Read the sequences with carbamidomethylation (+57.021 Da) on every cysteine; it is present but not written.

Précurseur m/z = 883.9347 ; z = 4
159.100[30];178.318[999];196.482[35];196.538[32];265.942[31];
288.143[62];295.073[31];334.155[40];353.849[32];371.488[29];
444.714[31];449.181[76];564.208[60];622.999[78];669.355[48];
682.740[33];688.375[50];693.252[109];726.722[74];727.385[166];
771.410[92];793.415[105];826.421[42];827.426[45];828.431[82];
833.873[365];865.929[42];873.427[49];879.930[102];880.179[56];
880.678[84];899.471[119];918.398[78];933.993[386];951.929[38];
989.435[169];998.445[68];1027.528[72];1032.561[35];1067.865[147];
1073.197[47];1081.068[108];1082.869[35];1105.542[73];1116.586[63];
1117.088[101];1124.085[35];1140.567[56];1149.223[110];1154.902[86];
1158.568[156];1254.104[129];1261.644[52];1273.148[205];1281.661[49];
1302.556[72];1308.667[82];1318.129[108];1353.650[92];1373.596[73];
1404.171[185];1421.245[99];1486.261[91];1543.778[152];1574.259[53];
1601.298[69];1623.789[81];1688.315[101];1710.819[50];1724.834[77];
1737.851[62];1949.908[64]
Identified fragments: [(933.99, "y17++"), (623.00, "y17+++"), (688.38, "y19+++"), (159.10, "z1"), (288.14, "z2"), (727.39, "z6"), (828.43, "z7"), (899.47, "z8"), (1027.53, "z9"), (1261.64, "z11"), (793.42, "z14++"), (1081.07, "z20++"), (1116.59, "z21++"), (1273.15, "z24++"), (1308.67, "z25++"), (1421.25, "z27++"), (1105.54, "z31+++"), (1149.22, "z32+++"), (833.87, "b16++"), (334.16, "c3"), (449.18, "c4"), (564.21, "c5"), (693.25, "c6"), (918.40, "c8"), (989.44, "c9"), (1302.56, "c12"), (1373.60, "c13"), (1254.10, "c24++"), (1318.13, "c25++"), (1353.65, "c26++"), (1404.17, "c27++"), (1623.79, "c31++"), (1082.87, "c31+++"), (1688.32, "c32++"), (827.43, "y7-NH3"), (1117.09, "z21++ 13C")]
Suggested sequence: AMNDDEKPAEPSANPVPPAQPVHPQATQPITER
Probability: 99%
Modifications: none; Formula: C151H238N44O52S; Theoretical neutral mass: 3531.7052 Da; Precursor error: +1.3 ppm; Intensity explained: 55%; Bonds covered: 20 of 32; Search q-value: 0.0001; Neutral mass: 3531.710 Da; Order taken from the database: K7-P8, E10-S12, P15-V16, P17-A19, Q20-V22, H23-P24, Q28-T31

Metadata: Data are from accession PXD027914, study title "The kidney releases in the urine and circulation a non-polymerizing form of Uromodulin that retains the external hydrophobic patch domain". Sample details: organism: Homo sapiens; method: Orbitrap Fusion Lumos, trypsin digest, EThcD. Digestion protease: trypsin. Fragmentation method: EThcD.